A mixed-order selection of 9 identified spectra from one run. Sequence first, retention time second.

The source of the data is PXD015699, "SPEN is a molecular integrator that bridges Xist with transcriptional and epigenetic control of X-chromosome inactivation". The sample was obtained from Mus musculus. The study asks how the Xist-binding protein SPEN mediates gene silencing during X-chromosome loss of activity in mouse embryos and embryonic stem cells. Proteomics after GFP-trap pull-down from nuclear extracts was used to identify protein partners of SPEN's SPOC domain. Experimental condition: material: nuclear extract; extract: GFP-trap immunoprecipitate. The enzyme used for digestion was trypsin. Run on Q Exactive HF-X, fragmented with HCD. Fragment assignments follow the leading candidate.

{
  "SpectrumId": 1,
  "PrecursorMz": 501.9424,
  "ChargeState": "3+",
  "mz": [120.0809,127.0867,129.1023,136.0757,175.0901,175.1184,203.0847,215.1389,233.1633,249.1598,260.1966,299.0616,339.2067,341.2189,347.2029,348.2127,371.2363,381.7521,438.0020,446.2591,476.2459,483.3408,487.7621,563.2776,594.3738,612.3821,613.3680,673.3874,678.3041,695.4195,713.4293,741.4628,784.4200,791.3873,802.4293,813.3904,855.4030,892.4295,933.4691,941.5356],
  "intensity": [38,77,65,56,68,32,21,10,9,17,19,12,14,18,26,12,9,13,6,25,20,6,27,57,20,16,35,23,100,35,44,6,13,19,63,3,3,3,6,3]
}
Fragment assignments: 127.09 (b2-NH3++), 175.12 (y1), 215.14 (internal TL), 347.20 (y3), 348.21 (b7-H2O++), 476.25 (y4), 563.28 (y5), 594.37 (b6-H2O), 612.38 (b6), 678.30 (y6), 695.42 (b7-H2O), 713.43 (b7), 791.39 (y7), 892.43 (y8), 941.54 (b9)
Best hit: LRGLATTLDSETAR
Match confidence: very high, 99%
Alternatives: none found
Likely co-fragmented peptide: AMENIGELK, 2+, precursor 502.76. Ions: 203.08 (b2), 260.20 (y2), 446.26 (y4), 673.39 (y6), 802.43 (y7), 933.47 (y8)
Eluted at 40.5 min

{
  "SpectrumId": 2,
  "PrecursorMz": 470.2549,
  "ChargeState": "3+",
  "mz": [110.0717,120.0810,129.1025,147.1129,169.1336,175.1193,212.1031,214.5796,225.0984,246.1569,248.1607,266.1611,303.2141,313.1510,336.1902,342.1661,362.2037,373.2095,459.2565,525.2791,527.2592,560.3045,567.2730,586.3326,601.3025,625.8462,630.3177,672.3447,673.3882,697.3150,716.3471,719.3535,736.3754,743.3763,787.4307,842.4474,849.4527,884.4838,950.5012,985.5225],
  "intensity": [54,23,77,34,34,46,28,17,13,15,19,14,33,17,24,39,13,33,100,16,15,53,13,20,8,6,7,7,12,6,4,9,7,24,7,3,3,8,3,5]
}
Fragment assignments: 110.07 (imm. H), 129.10 (y1-H2O), 147.11 (y1), 212.10 (internal PN), 225.10 (internal SH), 248.16 (y2), 266.16 (internal HK), 313.15 (internal TPN), 362.20 (y3), 459.26 (y4), 525.28 (b5), 560.30 (y5), 625.85 (y11++), 673.39 (y6), 719.35 (b7-NH3), 736.38 (b7), 787.43 (y7), 849.45 (b8), 884.48 (y8), 950.50 (b9), 985.52 (y9)
Best hit: ASHKTPNITPNTK
Match confidence: very high, 99%
Alternatives: none found
Eluted at 20.4 min

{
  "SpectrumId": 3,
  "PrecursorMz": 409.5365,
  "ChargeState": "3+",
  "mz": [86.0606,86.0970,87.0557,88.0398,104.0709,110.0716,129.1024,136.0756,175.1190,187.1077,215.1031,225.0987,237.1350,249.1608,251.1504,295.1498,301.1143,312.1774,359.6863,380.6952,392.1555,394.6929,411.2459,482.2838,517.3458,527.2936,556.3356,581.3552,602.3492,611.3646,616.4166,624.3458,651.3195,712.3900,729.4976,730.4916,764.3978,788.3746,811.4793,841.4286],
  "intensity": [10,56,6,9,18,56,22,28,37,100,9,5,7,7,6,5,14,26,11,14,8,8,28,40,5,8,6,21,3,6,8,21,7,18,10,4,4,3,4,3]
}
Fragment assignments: 87.06 (imm. N), 88.04 (a1), 110.07 (imm. H), 175.12 (y1), 187.11 (a2), 215.10 (b2), 237.14 (internal VH), 295.15 (y2-NH3), 301.11 (internal NGE), 312.18 (y2), 411.25 (y3), 482.28 (y4), 581.36 (y5), 712.39 (y6), 841.43 (y7)
Best hit: DVNGEMVAVHR
Match confidence: very high, 99%
Alternatives: none found
Eluted at 33.9 min

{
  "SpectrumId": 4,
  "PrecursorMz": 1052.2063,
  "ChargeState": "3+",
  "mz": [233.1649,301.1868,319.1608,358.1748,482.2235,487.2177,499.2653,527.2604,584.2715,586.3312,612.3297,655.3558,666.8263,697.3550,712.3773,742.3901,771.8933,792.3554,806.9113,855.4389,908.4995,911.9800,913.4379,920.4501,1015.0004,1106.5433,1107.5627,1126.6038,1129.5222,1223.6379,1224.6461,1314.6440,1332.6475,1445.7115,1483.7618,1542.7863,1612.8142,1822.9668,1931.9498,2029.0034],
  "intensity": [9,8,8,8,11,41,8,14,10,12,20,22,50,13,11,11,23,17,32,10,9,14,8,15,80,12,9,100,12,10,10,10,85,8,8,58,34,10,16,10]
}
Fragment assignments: 233.16 (a2), 319.16 (y3), 358.17 (internal PPY), 482.22 (y4), 487.22 (internal PPYE), 499.27 (a4), 527.26 (b4), 584.27 (internal PPYEP), 612.33 (b11++), 655.36 (b5), 666.83 (y11++), 697.36 (internal PPYEPL), 712.38 (b6), 742.39 (b13++), 771.89 (y13++), 792.36 (y6), 806.91 (b14++), 855.44 (b15++), 908.50 (b8), 911.98 (b16++), 920.45 (y7), 1015.00 (y17++), 1106.54 (y9), 1126.60 (b10), 1314.64 (y11-H2O), 1332.65 (y11), 1483.76 (b13), 1542.79 (y13), 1612.81 (b14), 1822.97 (b16), 1931.95 (y16), 2029.00 (y17)
Best hit: FLEHKGPVFAPPYEPLPESVKFYYDGK
Match confidence: very high, 99%
Alternatives: none found
Eluted at 69.5 min

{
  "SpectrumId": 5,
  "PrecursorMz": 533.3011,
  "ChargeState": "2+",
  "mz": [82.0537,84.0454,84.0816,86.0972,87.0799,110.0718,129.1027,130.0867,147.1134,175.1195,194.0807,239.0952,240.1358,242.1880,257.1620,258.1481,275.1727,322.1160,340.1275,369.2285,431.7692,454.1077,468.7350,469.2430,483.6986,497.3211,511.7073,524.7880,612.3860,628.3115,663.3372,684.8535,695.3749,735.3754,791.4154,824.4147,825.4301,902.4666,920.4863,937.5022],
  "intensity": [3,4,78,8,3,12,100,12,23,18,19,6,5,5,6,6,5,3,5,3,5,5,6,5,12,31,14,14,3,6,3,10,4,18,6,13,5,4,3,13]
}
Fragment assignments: 84.05 (imm. E-H2O), 84.08 (imm. K-NH3), 86.10 (imm. L/I), 129.10 (y1-H2O), 130.09 (y1-NH3), 147.11 (y1), 242.19 (b2), 257.16 (y2-H2O), 258.15 (y2-NH3), 275.17 (y2), 524.79 (precursor-NH3++), 663.34 (b5), 695.37 (y5), 824.41 (y6), 902.47 (b7-NH3), 937.50 (y7)
Best hit: KLEEYKQK
Match confidence: very high, 99%
Alternatives: none found
Eluted at 16.7 min

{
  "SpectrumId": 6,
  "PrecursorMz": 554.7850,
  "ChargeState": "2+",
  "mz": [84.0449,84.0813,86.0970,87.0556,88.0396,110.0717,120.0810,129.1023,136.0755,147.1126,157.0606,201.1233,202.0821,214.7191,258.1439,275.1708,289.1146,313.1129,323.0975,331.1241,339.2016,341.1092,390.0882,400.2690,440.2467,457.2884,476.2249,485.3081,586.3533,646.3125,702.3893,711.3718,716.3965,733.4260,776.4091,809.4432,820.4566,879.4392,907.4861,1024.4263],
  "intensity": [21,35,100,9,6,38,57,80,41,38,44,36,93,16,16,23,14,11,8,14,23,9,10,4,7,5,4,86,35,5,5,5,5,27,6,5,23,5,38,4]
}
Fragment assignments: 84.04 (imm. Q-NH3), 84.08 (imm. K-NH3), 86.10 (imm. L/I), 87.06 (imm. N), 120.08 (imm. F), 129.10 (y1-H2O), 147.11 (y1), 202.08 (b2), 258.14 (y2-NH3), 275.17 (y2), 289.11 (b3), 339.20 (internal PLQ), 440.25 (internal TPLQ), 485.31 (y4), 586.35 (y5), 716.40 (y6-NH3), 733.43 (y6), 820.46 (y7), 907.49 (y8)
Best hit: SNSSFTPLQK
Match confidence: very high, 99%
Alternatives: none found
Eluted at 35.1 min

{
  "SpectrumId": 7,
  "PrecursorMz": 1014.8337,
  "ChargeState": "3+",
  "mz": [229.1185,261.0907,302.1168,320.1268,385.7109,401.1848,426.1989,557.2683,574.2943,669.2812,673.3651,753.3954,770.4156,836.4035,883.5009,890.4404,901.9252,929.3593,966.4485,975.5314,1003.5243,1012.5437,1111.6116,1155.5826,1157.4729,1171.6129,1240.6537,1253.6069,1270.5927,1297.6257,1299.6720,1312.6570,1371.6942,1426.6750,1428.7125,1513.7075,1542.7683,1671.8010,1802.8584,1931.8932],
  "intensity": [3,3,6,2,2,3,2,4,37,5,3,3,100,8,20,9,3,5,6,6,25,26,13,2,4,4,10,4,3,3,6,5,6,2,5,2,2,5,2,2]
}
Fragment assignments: 229.12 (internal EV), 261.09 (internal EM), 302.12 (b3-H2O), 320.13 (b3), 385.71 (y7++), 401.18 (b4-H2O), 426.20 (internal PAQE), 557.27 (y5-NH3), 574.29 (y5), 669.28 (internal PAQENE), 673.37 (y6), 753.40 (y7-NH3), 770.42 (y7), 836.40 (b15++), 883.50 (y8), 890.44 (b8), 901.93 (b16++), 966.45 (b17++), 975.53 (a9), 1003.52 (b9), 1012.54 (y9), 1111.61 (y10), 1171.61 (b11), 1240.65 (y11), 1299.67 (b12), 1312.66 (y23++), 1371.69 (y12), 1428.71 (b13), 1542.77 (b14), 1671.80 (b15), 1931.89 (b17)
Best hit: MSTVSEVRIPAQENEMEVELPVPTNSR
Match confidence: very high, 99%
Alternatives: none found
Eluted at 71.4 min

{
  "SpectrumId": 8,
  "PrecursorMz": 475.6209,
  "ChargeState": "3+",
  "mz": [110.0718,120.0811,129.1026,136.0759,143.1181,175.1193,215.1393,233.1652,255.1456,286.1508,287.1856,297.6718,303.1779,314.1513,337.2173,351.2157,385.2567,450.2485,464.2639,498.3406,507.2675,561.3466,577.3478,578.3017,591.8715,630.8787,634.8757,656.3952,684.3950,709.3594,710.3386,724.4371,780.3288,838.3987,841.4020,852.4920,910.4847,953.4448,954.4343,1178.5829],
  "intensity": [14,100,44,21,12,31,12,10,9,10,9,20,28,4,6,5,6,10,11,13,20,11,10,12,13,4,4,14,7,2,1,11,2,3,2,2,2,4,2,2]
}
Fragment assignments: 120.08 (imm. F), 175.12 (y1), 255.15 (y2-NH3), 287.19 (b4++), 351.22 (b5++), 385.26 (y3), 464.26 (b7++), 498.34 (y4), 561.35 (y9++), 577.35 (b9++), 630.88 (y10-NH3++), 684.40 (b5-NH3), 724.44 (y6), 852.49 (y7), 910.48 (b7-NH3)
Best hit: FRIRQPEILPR
Match confidence: very high, 99%
Alternatives: none found
Eluted at 44.0 min

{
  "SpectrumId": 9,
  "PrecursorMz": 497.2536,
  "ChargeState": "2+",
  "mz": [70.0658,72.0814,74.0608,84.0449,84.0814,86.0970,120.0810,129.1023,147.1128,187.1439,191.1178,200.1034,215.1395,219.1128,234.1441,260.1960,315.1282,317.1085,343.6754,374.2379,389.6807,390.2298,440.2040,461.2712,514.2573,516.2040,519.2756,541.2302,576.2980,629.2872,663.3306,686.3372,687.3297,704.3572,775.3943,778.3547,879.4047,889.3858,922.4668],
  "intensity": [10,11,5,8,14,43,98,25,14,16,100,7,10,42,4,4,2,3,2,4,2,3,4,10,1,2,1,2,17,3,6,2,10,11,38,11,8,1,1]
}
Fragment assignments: 84.04 (imm. Q-NH3), 84.08 (imm. K-NH3), 86.10 (imm. L/I), 120.08 (imm. F), 129.10 (y1-H2O), 147.11 (y1), 191.12 (a2), 200.10 (internal AQ), 219.11 (b2), 260.20 (y2), 315.13 (internal AQD), 317.11 (internal DSN), 343.68 (y6-H2O++), 374.24 (y3), 461.27 (y4), 516.20 (b5-NH3), 576.30 (y5), 687.33 (y6-NH3), 704.36 (y6), 775.39 (y7), 922.47 (y8)
Best hit: AFAQDSNLK
Match confidence: very high, 99%
Alternatives: none found
Eluted at 27.7 min